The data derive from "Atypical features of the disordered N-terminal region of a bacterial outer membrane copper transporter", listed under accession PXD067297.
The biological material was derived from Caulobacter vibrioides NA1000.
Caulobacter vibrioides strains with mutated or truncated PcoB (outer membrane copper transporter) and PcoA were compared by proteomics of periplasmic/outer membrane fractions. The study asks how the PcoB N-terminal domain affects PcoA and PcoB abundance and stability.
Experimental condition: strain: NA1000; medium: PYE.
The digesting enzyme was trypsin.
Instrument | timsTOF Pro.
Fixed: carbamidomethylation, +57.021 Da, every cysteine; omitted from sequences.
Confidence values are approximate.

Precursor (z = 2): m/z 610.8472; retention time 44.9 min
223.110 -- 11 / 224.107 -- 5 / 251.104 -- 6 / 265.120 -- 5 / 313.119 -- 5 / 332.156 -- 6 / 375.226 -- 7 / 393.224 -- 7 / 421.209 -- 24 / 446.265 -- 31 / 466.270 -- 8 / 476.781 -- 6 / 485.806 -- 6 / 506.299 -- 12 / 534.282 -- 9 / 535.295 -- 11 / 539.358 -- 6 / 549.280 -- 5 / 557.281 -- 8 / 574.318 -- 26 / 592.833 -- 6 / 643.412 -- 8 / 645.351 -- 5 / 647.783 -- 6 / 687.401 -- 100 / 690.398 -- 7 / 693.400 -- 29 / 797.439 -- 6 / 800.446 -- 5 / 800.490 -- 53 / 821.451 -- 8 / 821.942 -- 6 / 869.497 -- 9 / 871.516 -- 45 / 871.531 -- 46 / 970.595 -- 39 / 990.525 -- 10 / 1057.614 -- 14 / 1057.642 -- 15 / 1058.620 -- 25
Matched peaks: 375.226 [y3 +LDK] | 446.265 [y4 +A] | 574.318 [y5 +Q] | 687.401 [y6 +L] | 800.490 [y7 +I] | 871.531 [y8 +A] | 970.595 [y9 +V] | 485.806 [y9^2] | 1057.614 [y10 +S] | 251.104 [b2 +YS] | 421.209 [b4 +VA] | 534.282 [b5 +I] | 332.156 [b3-H2O] | 223.110 [a2] | 506.299 [a5]
Leading candidate: YSVAILQALDK - confident
Molecular formula: C56H93N13O17 | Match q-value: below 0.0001 | From protein: DUF2155 domain-containing protein (CCNA_01963, A0A0H3C7V3) | Species: Caulobacter vibrioides | Neutral mass: 1219.680 Da